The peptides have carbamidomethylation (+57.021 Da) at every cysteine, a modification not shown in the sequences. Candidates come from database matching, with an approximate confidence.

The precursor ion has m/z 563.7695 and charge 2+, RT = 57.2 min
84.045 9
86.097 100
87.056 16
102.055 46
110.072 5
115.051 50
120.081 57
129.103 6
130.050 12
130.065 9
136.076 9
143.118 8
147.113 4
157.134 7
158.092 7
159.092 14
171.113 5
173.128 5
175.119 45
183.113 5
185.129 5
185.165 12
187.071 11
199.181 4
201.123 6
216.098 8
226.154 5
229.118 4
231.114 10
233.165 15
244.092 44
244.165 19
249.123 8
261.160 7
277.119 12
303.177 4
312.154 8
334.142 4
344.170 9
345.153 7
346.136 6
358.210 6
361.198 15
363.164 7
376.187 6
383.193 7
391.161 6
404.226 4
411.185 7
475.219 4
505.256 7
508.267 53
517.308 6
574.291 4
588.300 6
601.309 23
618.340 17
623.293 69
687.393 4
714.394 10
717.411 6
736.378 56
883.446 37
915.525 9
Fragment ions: 175.12 [y1] | 361.20 [y2] | 508.27 [y3] | 623.29 [y4] | 312.15 [y4++] | 736.38 [y5] | 883.45 [y6] | 115.05 [b2] | 244.09 [b3] | 391.16 [b4] | 158.09 [y1-NH3] | 344.17 [y2-NH3] | 87.06 [a2] | 216.10 [a3] | 363.16 [a4] | 187.07 [int(GE)] | 201.12 [int(LD-CO)] | 229.12 [int(LD)] | 233.17 [int(FL-CO)] | 249.12 [int(EF-CO)] | 261.16 [int(FL)] | 277.12 [int(EF)] | 334.14 [int(GEF)] | 376.19 [int(FLD)] | 84.05 [imm E-H2O] | 86.10 [imm L/I] | 102.06 [imm E] | 120.08 [imm F] | 159.09 [imm W]
Peptide call: GGEFLDFWR
Est. probability: 99%
Other possibilities: none
Mods: none | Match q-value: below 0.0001 | From protein: Pyridoxamine 5'-phosphate oxidase N-terminal domain-containing protein (FRAAL1971, Q0RPB2)
Apparently also in the isolation window: IPFTEVTSVIGWNPK (3+), giving 147.11 [y1] | 244.17 [y2] | 358.21 [b3] | 588.30 [b5] | 601.31 [y5] | 714.39 [y6]

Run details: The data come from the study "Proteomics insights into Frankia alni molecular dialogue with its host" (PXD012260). Sample from Frankia alni ACN14a. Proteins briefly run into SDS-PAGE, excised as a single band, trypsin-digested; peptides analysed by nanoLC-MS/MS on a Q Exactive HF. Sample conditions: strain: ACN14a. The peptides result from digestion with trypsin.